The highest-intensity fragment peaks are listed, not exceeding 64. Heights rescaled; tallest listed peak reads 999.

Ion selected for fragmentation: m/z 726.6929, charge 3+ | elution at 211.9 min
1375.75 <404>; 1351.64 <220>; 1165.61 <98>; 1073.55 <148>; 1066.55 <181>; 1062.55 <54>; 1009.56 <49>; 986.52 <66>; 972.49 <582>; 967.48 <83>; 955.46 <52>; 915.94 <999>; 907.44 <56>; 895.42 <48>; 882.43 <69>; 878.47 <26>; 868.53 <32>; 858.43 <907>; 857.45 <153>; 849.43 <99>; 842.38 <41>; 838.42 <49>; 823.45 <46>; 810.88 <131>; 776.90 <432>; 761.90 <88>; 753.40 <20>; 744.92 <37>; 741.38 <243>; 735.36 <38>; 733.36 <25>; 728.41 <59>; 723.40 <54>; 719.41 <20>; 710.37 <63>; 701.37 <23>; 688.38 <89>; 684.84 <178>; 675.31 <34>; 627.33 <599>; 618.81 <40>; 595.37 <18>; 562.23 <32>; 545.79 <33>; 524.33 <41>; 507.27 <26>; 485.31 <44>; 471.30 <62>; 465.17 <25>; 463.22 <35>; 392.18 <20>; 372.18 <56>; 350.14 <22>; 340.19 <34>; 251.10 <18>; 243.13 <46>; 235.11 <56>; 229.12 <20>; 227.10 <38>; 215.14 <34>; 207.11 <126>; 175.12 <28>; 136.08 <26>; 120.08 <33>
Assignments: 175.12 = y1 +R, 545.79 = y9^2, 627.33 = y10^2 +Y, 684.84 = y11^2 +D, 741.38 = y12^2 +I, 776.90 = y13^2 +A, 858.43 = y14^2 +Y, 915.94 = y15^2 +D, 972.49 = y16^2 +I, 235.11 = b2 +SF, 463.22 = b4 +ID, 524.33 = y4-17, 595.37 = y5-17, 823.45 = y7-17, 986.52 = y8-17, 1073.55 = y9-17, 618.81 = y10-17^2, 1351.64 = y11-17, 849.43 = y14-18^2, 907.44 = y15-17^2, 207.11 = a2, 229.12 = int(ID), 251.10 = int(YS), 350.14 = int(DYA), 392.18 = int(IDY), 120.08 = F immonium, 136.08 = Y immonium
Top hit: SFIDYAIDYSYNNAPLRR [almost certain, 99%]
Elemental formula: C99H144N26O30
Calculated mass: 2177.0542 Da
Precursor error: +1.2 ppm
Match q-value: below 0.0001
Species: Toxoplasma gondii
Observed mass: 2177.057 Da
Residues whose order the peaks leave open: S1-F2, S10-R17

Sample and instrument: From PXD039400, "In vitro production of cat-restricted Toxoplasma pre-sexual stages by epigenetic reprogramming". Species listed for the study: Homo sapiens and Toxoplasma gondii RH. Conditions of this sample: strain: RH AP2XII-1 mAID / AP2XI-2 mAID; material: infected human foreskin fibroblast cells; genotype: AP2XII-1 and AP2XI-2 conditional double knockdown (auxin-inducible degron); treatment: indole-3-acetic acid (AP2 depletion); time: 48 h; medium: DMEM with 10% fetal bovine serum. Digestion: trypsin. MS used: Q Exactive HF.